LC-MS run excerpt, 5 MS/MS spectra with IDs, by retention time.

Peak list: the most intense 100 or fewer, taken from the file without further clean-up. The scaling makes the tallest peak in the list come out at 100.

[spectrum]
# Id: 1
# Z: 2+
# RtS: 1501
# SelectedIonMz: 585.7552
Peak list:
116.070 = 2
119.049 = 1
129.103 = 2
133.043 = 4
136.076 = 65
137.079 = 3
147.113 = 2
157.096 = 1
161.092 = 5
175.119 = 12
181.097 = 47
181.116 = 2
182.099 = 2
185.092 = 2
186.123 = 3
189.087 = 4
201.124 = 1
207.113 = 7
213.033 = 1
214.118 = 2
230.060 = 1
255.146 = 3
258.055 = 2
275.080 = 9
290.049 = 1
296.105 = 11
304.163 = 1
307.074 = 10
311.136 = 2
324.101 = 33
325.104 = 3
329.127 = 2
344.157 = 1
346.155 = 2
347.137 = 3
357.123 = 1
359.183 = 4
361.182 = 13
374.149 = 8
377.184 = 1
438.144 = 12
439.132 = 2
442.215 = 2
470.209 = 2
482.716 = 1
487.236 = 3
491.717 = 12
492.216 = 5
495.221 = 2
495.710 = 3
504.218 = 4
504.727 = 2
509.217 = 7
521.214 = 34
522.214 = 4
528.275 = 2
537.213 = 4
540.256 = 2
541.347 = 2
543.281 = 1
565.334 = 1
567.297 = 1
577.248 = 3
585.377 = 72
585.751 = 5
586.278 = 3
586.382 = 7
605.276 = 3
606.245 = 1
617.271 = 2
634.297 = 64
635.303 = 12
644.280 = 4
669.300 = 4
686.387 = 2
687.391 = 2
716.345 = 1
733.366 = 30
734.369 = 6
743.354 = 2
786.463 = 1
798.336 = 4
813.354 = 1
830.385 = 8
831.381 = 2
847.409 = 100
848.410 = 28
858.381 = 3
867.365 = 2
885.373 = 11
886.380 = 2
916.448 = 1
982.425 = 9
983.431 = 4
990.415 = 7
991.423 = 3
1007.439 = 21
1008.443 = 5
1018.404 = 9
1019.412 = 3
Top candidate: YC[+57.0215]NVLC[+57.0215]GER (very high, 99%)
PTMs: carbamidomethylation on C2 and carbamidomethylation on C6
Molecular formula: C47H75N15O16S2
Calculated monoisotopic mass: 1169.4958 Da
Precursor mass error: +0.1 ppm
Assigned peaks: 133.04 is imm(C(cam)); 136.08 is imm(Y); 137.08 is imm(Y) isotope; 175.12 is y1; 186.12 is int. NV-28; 214.12 is int. NV; 275.08 is int. C[+57.0215]N; 296.11 is a2; 304.16 is y2; 324.10 is b2; 325.10 is b2 isotope; 344.16 is y3-17; 361.18 is y3; 374.15 is int. C[+57.0215]NV; 438.14 is b3; 487.24 is int. C[+57.0215]NVL; 495.22 is y8-18^2+; 495.71 is y8-17^2+; 504.22 is y8^2+; 509.22 is a4; 521.21 is y4; 522.21 is y4 isotope; 537.21 is b4; 585.75 is precursor^2+; 617.27 is y5-17; 634.30 is y5; 635.30 is y5 isotope; 716.35 is y6-17; 733.37 is y6; 734.37 is y6 isotope; 830.39 is y7-17; 831.38 is y7-17 isotope; 847.41 is y7; 848.41 is y7 isotope; 990.42 is y8-17; 991.42 is y8-17 isotope; 1007.44 is y8; 1008.44 is y8 isotope

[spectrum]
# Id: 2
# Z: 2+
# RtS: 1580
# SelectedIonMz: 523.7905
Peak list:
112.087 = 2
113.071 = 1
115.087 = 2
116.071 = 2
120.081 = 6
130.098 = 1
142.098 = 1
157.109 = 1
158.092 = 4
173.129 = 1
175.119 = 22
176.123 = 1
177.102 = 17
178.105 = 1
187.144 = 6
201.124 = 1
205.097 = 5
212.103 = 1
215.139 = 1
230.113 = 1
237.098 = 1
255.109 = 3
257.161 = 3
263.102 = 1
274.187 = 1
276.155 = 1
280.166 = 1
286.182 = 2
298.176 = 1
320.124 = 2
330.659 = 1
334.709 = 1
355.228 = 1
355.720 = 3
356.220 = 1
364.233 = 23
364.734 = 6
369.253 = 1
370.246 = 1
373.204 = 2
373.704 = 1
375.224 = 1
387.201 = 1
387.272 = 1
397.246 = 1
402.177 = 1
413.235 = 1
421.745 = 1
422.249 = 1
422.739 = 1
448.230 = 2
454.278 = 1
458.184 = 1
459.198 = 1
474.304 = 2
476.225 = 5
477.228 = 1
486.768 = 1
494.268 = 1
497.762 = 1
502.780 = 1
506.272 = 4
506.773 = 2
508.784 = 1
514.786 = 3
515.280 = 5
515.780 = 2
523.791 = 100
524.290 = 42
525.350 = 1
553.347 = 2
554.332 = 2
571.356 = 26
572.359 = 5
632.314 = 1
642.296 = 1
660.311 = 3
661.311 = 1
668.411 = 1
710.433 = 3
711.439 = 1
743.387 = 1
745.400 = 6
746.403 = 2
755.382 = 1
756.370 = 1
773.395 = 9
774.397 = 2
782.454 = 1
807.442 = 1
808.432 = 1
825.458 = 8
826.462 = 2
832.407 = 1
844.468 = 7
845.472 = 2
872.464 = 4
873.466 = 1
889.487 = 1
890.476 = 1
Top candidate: GFDRPSLVR (very high, 99%)
PTMs: none
Molecular formula: C46H75N15O13
Calculated monoisotopic mass: 1045.5669 Da
Precursor mass error: -0.4 ppm
Assigned peaks: 112.09 is imm(R-17); 120.08 is imm(F); 157.11 is y1-18; 158.09 is y1-17; 173.13 is int. SL-28; 175.12 is y1; 176.12 is y1 isotope; 177.10 is a2; 178.11 is a2 isotope; 201.12 is int. SL; 205.10 is b2; 257.16 is y2-17; 263.10 is int. FD; 274.19 is y2; 280.17 is int. PSL-18; 286.18 is y5^2+; 298.18 is int. PSL; 320.12 is b3; 330.66 is b6^2+; 355.23 is y6-18^2+; 355.72 is y6-17^2+; 356.22 is y6-17^2+ isotope; 364.23 is y6^2+; 364.73 is y6^2+ isotope; 370.25 is y3-17; 387.20 is b7^2+; 387.27 is y3; 397.25 is int. PSLV; 413.24 is y7-17^2+; 421.75 is y7^2+; 422.25 is y7^2+ isotope; 448.23 is a4; 454.28 is int. RPSL; 459.20 is b4-17; 474.30 is y4; 476.23 is b4; 477.23 is b4 isotope; 486.77 is y8-17^2+; 514.79 is precursor-18^2+; 515.28 is precursor-17^2+; 515.78 is precursor-17^2+ isotope; 523.79 is precursor^2+; 524.29 is precursor^2+ isotope; 553.35 is y5-18; 554.33 is y5-17; 571.36 is y5; 572.36 is y5 isotope; 632.31 is a6; 642.30 is b6-18; 660.31 is b6; 661.31 is b6 isotope; 710.43 is y6-17; 711.44 is y6-17 isotope; 745.40 is a7; 746.40 is a7 isotope; 755.38 is b7-18; 756.37 is b7-17; 773.40 is b7; 774.40 is b7 isotope; 825.46 is y7-17; 826.46 is y7-17 isotope; 844.47 is a8; 845.47 is a8 isotope; 872.46 is b8; 873.47 is b8 isotope

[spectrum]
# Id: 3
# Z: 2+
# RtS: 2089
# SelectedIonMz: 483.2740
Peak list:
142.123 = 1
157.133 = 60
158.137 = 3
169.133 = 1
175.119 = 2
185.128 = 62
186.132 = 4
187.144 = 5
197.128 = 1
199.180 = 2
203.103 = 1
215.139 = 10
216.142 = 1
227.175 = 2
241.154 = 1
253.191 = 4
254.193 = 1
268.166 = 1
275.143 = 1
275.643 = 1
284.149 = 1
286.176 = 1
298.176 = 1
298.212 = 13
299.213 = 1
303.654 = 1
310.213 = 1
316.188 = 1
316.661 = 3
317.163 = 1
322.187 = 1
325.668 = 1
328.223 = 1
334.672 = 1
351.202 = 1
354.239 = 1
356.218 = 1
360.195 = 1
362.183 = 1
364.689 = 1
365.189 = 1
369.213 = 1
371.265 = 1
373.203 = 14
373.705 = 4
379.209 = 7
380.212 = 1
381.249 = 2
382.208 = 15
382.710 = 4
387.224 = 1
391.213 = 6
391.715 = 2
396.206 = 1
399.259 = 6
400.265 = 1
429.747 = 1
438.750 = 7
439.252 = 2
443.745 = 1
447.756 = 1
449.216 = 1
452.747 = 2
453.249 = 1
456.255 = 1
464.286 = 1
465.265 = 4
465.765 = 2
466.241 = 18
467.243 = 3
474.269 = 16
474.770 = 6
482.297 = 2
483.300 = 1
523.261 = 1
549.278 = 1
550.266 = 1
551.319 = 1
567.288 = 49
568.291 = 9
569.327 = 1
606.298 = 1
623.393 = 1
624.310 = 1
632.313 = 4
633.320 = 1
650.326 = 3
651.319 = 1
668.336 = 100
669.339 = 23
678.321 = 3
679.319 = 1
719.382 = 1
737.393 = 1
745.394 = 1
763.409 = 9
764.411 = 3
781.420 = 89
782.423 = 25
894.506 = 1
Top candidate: ALLTTSGFR (very high, 99%)
PTMs: none
Molecular formula: C43H72N12O13
Calculated monoisotopic mass: 964.5342 Da
Precursor mass error: -0.8 ppm
Assigned peaks: 157.13 is a2; 158.14 is a2 isotope; 175.12 is y1; 185.13 is b2; 186.13 is b2 isotope; 187.14 is int. LT-28; 197.13 is int. LT-18; 199.18 is int. LL-28; 203.10 is int. TT; 215.14 is int. LT; 216.14 is int. LT isotope; 227.18 is int. LL; 275.14 is y5-18^2+; 275.64 is y5-18^2+ isotope; 284.15 is y5^2+; 298.18 is int. LTT-18; 298.21 is b3; 299.21 is b3 isotope; 310.21 is int. LLT-18; 316.19 is int. LTT; 322.19 is y2; 325.67 is y6-18^2+; 328.22 is int. LLT; 334.67 is y6^2+; 362.18 is y3-17; 371.27 is a4; 379.21 is y3; 380.21 is y3 isotope; 381.25 is b4-18; 382.21 is y7-18^2+; 382.71 is y7-18^2+ isotope; 391.21 is y7^2+; 391.72 is y7^2+ isotope; 399.26 is b4; 400.27 is b4 isotope; 438.75 is y8-18^2+; 439.25 is y8-18^2+ isotope; 447.76 is y8^2+; 449.22 is y4-17; 466.24 is y4; 467.24 is y4 isotope; 474.27 is precursor-18^2+; 474.77 is precursor-18^2+ isotope; 549.28 is y5-18; 550.27 is y5-17; 567.29 is y5; 568.29 is y5 isotope; 569.33 is b6-18; 650.33 is y6-18; 668.34 is y6; 669.34 is y6 isotope; 763.41 is y7-18; 764.41 is y7-18 isotope; 781.42 is y7; 782.42 is y7 isotope; 894.51 is y8

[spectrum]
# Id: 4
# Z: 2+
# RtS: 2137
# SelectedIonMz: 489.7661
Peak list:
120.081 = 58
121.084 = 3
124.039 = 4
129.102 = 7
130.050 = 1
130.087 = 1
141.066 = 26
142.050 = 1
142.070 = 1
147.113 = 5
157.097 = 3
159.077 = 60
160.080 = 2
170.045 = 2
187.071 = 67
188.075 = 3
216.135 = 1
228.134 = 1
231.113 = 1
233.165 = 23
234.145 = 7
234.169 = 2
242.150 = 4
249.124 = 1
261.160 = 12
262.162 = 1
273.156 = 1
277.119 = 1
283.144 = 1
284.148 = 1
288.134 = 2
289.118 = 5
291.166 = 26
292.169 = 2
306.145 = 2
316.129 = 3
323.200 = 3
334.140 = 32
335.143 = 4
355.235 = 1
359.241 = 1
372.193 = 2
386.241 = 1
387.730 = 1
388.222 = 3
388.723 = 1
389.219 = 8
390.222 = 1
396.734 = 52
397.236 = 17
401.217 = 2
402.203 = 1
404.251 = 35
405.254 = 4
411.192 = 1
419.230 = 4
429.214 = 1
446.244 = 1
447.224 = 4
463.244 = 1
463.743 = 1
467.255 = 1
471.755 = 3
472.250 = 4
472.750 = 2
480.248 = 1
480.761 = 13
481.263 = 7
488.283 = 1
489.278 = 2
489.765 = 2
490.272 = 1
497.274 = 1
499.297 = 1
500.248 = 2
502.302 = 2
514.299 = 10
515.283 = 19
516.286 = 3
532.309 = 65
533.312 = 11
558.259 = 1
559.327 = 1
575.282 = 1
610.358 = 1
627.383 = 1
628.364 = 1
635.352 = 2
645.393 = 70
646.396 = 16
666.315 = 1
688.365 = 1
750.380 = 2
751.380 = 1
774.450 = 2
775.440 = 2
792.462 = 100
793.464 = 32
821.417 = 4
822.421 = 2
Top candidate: GEFLQLGSK (very high, 99%)
PTMs: none
Molecular formula: C44H71N11O14
Calculated monoisotopic mass: 977.5182 Da
Precursor mass error: -0.6 ppm
Assigned peaks: 120.08 is imm(F); 121.08 is imm(F) isotope; 129.10 is y1-18; 130.09 is y1-17; 147.11 is y1; 159.08 is a2; 160.08 is a2 isotope; 187.07 is b2; 188.08 is b2 isotope; 216.14 is y2-18; 233.17 is int. FL-28; 234.15 is y2; 234.17 is int. FL-28 isotope; 242.15 is int. LQ; 249.12 is int. EF-28; 261.16 is int. FL; 262.16 is int. FL isotope; 273.16 is y3-18; 277.12 is int. EF; 291.17 is y3; 292.17 is y3 isotope; 306.15 is a3; 316.13 is b3-18; 323.20 is y6^2+; 334.14 is b3; 335.14 is b3 isotope; 355.24 is int. LQL; 386.24 is y4-18; 387.73 is y7-18^2+; 388.22 is y7-17^2+; 388.72 is y7-17^2+ isotope; 389.22 is int. FLQ; 390.22 is int. FLQ isotope; 396.73 is y7^2+; 397.24 is y7^2+ isotope; 404.25 is y4; 405.25 is y4 isotope; 419.23 is a4; 429.21 is b4-18; 447.22 is b4; 480.76 is precursor-18^2+; 481.26 is precursor-18^2+ isotope; 489.77 is precursor^2+; 502.30 is int. FLQL; 514.30 is y5-18; 515.28 is y5-17; 516.29 is y5-17 isotope; 532.31 is y5; 533.31 is y5 isotope; 558.26 is b5-17; 575.28 is b5; 627.38 is y6-18; 628.36 is y6-17; 645.39 is y6; 646.40 is y6 isotope; 688.37 is b6; 774.45 is y7-18; 775.44 is y7-17; 792.46 is y7; 793.46 is y7 isotope

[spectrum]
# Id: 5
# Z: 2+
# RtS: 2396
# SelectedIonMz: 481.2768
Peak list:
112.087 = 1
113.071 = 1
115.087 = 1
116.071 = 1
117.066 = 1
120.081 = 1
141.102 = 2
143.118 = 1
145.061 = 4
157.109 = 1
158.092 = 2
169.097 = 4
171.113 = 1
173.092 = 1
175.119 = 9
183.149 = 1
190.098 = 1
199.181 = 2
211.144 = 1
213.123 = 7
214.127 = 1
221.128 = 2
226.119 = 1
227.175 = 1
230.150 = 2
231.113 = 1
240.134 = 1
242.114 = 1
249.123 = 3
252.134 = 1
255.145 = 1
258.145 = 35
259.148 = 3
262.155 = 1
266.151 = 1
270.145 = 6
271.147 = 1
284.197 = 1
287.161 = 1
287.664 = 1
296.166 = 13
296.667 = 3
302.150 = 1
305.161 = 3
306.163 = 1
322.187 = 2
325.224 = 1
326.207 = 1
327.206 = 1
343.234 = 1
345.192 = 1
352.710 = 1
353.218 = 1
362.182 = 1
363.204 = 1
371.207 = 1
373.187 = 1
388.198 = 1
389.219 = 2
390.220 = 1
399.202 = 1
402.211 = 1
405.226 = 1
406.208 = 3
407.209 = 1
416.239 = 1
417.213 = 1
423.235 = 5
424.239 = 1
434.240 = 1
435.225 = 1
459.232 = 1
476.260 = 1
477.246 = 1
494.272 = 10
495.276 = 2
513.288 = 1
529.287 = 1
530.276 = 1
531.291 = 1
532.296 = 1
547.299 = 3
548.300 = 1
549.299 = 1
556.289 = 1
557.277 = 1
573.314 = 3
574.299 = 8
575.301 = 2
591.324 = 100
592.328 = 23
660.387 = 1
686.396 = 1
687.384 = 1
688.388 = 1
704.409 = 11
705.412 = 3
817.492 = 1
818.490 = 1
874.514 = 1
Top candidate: SGLLPATFR (very high, 99%)
PTMs: none
Molecular formula: C44H72N12O12
Calculated monoisotopic mass: 960.5393 Da
Precursor mass error: -0.2 ppm
Assigned peaks: 112.09 is imm(R-17); 117.07 is a2; 120.08 is imm(F); 141.10 is int. PA-28; 143.12 is int. GL-28; 145.06 is b2; 157.11 is y1-18; 158.09 is y1-17; 169.10 is int. PA; 171.11 is int. GL; 173.09 is int. AT; 175.12 is y1; 183.15 is int. LP-28; 199.18 is int. LL-28; 211.14 is int. LP; 221.13 is int. TF-28; 227.18 is int. LL; 230.15 is a3; 231.11 is int. TF-18; 240.13 is b3-18; 249.12 is int. TF; 252.13 is int. PAT-18; 258.15 is b3; 259.15 is b3 isotope; 270.15 is int. PAT; 271.15 is int. PAT isotope; 284.20 is int. GLL; 287.16 is y5-18^2+; 287.66 is y5-18^2+ isotope; 296.17 is y5^2+; 296.67 is y5^2+ isotope; 305.16 is y2-17; 306.16 is y2-17 isotope; 322.19 is y2; 352.71 is y6^2+; 353.22 is b4-18; 405.23 is y3-18; 406.21 is y3-17; 407.21 is y3-17 isotope; 417.21 is int. PATF; 423.24 is y3; 424.24 is y3 isotope; 476.26 is y4-18; 477.25 is y4-17; 494.27 is y4; 495.28 is y4 isotope; 573.31 is y5-18; 574.30 is y5-17; 575.30 is y5-17 isotope; 591.32 is y5; 592.33 is y5 isotope; 686.40 is y6-18; 687.38 is y6-17; 688.39 is y6-17 isotope; 704.41 is y6; 705.41 is y6 isotope; 817.49 is y7; 818.49 is y7 isotope; 874.51 is y8

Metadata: For these spectra the fragmentation method was HCD. Sample: chemically synthesised peptides.